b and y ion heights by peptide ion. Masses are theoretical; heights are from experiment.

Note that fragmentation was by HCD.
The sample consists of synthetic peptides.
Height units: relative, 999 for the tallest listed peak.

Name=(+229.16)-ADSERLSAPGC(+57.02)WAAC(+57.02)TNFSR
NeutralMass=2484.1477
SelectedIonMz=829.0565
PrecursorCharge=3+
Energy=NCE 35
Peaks
175.119=999 = y1+
1426.599=669 = y12+
926.415=629 = y8+
815.896=589 = b13++
416.234=549 = b2+
855.378=529 = y7+
1035.468=500 = y18++
687.338=460 = b11++
1112.494=360 = y9+
784.341=340 = y6+
927.430=340 = y16++
851.414=320 = b14++
301.207=290 = b1+
394.709=290 = b5++
780.377=270 = b12++
1329.546=250 = y11+
632.309=230 = b4+
530.285=210 = b8++
624.310=190 = y5+
523.262=180 = y4+
1584.668=170 = y14+
409.219=160 = y3+
494.767=160 = b7++
503.266=160 = b3+
262.151=150 = y2+
988.526=150 = b7+
1038.975=140 = b17++
1059.563=130 = b8+
1092.981=120 = y19++
1272.525=120 = y10+
1497.636=120 = y13+
607.322=90 = b10++
931.430=90 = b15++
1156.025=90 = b19++
578.812=80 = b9++
$$$$

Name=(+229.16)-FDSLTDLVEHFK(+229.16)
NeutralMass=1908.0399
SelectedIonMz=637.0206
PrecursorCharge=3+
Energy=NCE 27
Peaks
523.344=999 = y2+
908.456=809 = b6+
693.859=739 = b10++
501.303=689 = y6++
330.705=639 = y3++
660.403=609 = y3+
789.446=569 = y4+
376.276=490 = y1+
395.226=490 = y4++
1249.651=410 = b9+
1021.540=400 = b7+
1120.609=270 = b8+
444.761=230 = y5++
709.398=180 = y10++
767.393=160 = b11++
558.816=100 = y7++
$$$$

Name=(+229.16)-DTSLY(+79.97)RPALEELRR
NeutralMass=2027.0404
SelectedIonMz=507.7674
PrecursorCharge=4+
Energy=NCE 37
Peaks
222.656=999 = y3++
492.285=529 = y8++
175.119=420 = y1+
792.879=290 = b11++
533.277=270 = b3+
287.177=250 = y4++
607.294=230 = b8++
523.250=210 = b6++
728.358=190 = b10++
345.197=180 = b1+
646.361=180 = b4+
561.957=140 = y13+++
663.836=130 = b9++
446.245=120 = b2+
618.650=110 = b13+++
443.759=80 = y7++
408.240=60 = y6++
842.433=60 = y13++
573.347=50 = y4+
351.698=30 = y5++
461.570=30 = y10+++
528.275=30 = y12+++
166.114=20 = y2++
331.220=20 = y2+
$$$$

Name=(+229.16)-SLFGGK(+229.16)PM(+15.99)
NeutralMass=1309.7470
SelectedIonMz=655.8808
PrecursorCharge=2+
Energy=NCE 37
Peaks
524.831=999 = b6++
317.202=460 = b1+
430.286=460 = b2+
577.355=310 = b3+
263.106=200 = y2+
691.398=150 = b5+
634.376=140 = b4+
573.358=90 = b7++
881.475=90 = y6+
994.559=40 = y7+
677.385=30 = y4+
166.053=10 = y1+
$$$$

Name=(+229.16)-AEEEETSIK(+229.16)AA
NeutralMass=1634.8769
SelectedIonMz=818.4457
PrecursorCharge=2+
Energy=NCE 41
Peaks
817.378=999 = b5+
518.350=969 = y3+
1005.457=939 = b7+
688.335=899 = b4+
430.250=859 = b2+
559.292=789 = b3+
918.425=749 = b6+
301.207=649 = b1+
738.403=390 = b9++
718.466=380 = y5+
819.514=360 = y6+
631.434=340 = y4+
1118.542=290 = b8+
948.556=150 = y7+
1077.599=130 = y8+
1206.641=110 = y9+
773.922=100 = b10++
1335.684=90 = y10+
$$$$

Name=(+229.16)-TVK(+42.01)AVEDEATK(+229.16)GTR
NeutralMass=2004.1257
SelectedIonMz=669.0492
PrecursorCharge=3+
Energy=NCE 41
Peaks
600.392=999 = b3+
671.429=999 = b4+
496.290=919 = y7++
331.218=849 = b1+
175.119=539 = y1+
430.286=460 = b2+
431.769=450 = y6++
1014.567=370 = b7+
770.497=330 = b5+
991.573=270 = y7+
300.700=230 = b3++
788.431=220 = y12++
1235.643=220 = y9+
553.804=200 = y8++
837.965=200 = y13++
1334.711=190 = y10+
703.378=180 = y11++
1106.600=170 = y8+
899.540=160 = b6+
862.531=140 = y6+
916.014=140 = b13++
333.188=130 = y3+
336.218=110 = b4++
791.494=100 = y5+
276.167=80 = y2+
1143.609=80 = b8+
507.787=70 = b7++
$$$$

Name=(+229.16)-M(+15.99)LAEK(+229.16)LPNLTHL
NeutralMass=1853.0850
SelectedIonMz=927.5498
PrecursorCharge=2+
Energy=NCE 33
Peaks
269.161=999 = y2+
793.473=789 = b10++
694.388=739 = y6+
862.003=599 = b11++
742.949=430 = b9++
370.208=380 = y3+
739.451=290 = y11++
1160.711=290 = b6+
686.407=280 = b8++
377.206=230 = b1+
580.859=230 = b6++
807.472=200 = y7+
1047.627=160 = b5+
483.293=130 = y4+
1477.894=130 = y11+
1364.810=120 = y10+
561.327=110 = b3+
1164.730=110 = y8+
490.290=100 = b2+
690.369=100 = b4+
1293.773=80 = y9+
1585.939=70 = b10+
1484.891=60 = b9+
1257.764=50 = b7+
1371.807=50 = b8+
682.909=30 = y10++
$$$$

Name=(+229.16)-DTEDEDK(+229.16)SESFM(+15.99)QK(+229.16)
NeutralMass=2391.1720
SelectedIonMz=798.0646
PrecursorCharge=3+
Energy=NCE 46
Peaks
345.197=999 = b1+
690.314=939 = b4+
934.384=649 = b6+
376.276=559 = y1+
575.287=340 = b3+
504.334=290 = y2+
446.245=260 = b2+
819.357=220 = b5+
754.362=110 = b9++
646.325=90 = b7++
689.841=80 = b8++
797.878=70 = b10++
1024.498=40 = y13++
871.412=10 = b11++
$$$$

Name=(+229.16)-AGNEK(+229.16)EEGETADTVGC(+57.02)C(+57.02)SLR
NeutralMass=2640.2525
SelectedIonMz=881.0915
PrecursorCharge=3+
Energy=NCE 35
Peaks
952.434=999 = y8+
845.420=899 = b12++
175.119=549 = y1+
701.864=340 = b9++
1425.610=310 = y13+
608.832=300 = b7++
301.207=290 = b1+
895.944=250 = b13++
544.311=220 = b6++
1239.546=220 = y11+
851.386=210 = y7+
1234.078=210 = b19++
973.989=200 = b15++
1138.498=200 = y10+
601.314=180 = b4+
1020.980=170 = y16++
1067.461=150 = y9+
787.907=140 = b11++
637.343=130 = b8++
945.478=120 = b14++
1171.034=120 = y19++
1554.652=110 = y14+
1683.695=100 = y15+
479.790=90 = b5++
695.296=80 = y5+
288.203=70 = y2+
472.272=70 = b3+
535.266=70 = y4+
1085.501=70 = y17++
358.229=60 = b2+
375.235=60 = y3+
$$$$

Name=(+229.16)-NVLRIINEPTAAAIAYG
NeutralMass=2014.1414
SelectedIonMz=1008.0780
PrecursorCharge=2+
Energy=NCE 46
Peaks
690.414=999 = b10++
591.364=629 = b8++
725.933=539 = b11++
639.890=440 = b9++
443.282=400 = b2+
344.213=370 = b1+
556.366=250 = b3+
761.451=250 = b12++
239.103=210 = y2+
1181.720=180 = b8+
1052.678=100 = b7+
310.140=70 = y3+
938.635=60 = b6+
796.970=40 = b13++
825.551=40 = b5+
1379.821=40 = b10+
1521.895=40 = b12+
$$$$